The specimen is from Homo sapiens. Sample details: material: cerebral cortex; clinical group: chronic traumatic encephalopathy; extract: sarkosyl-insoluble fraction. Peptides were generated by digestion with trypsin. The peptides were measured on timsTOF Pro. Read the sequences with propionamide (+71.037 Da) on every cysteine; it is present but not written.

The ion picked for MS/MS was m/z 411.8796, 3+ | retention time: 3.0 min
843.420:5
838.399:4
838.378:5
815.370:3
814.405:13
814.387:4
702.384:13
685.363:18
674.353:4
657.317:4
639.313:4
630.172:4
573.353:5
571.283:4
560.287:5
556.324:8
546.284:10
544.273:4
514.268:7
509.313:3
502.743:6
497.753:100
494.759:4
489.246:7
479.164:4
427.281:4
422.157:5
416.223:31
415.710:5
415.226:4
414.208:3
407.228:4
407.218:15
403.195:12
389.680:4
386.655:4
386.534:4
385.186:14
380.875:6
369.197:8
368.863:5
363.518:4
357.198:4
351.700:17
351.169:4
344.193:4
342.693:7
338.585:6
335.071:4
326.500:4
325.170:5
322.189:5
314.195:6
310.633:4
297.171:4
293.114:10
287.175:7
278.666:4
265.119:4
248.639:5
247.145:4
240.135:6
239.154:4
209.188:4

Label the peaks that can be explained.
573.353 y4; 287.175 y4^2; 702.384 y5; 351.700 y5^2; 416.223 y6^2; 497.753 y7^2; 240.135 b2; 403.195 b3; 314.195 y2-NH3; 427.281 y3-NH3; 556.324 y4-NH3; 278.666 y4-NH3^2; 685.363 y5-NH3; 342.693 y5-H2O^2; 814.405 y6-NH3; 407.218 y6-H2O^2; 489.246 y7-NH3^2; 385.186 b3-H2O; 386.655 b6-H2O^2; 265.119 int(YE-CO); 293.114 int(YE); 422.157 int(YEE)

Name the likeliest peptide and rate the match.
[Gln->pyro-Glu]-QKYEEEIRR, 0.98

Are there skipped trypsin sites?
The peptide has 2, after K2 and R8.

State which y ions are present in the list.
y4, y5, y6 and y7.

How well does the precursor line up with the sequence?
A theoretical m/z of 411.8789 puts the error at +1.6 ppm.

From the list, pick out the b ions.
b2 and b3.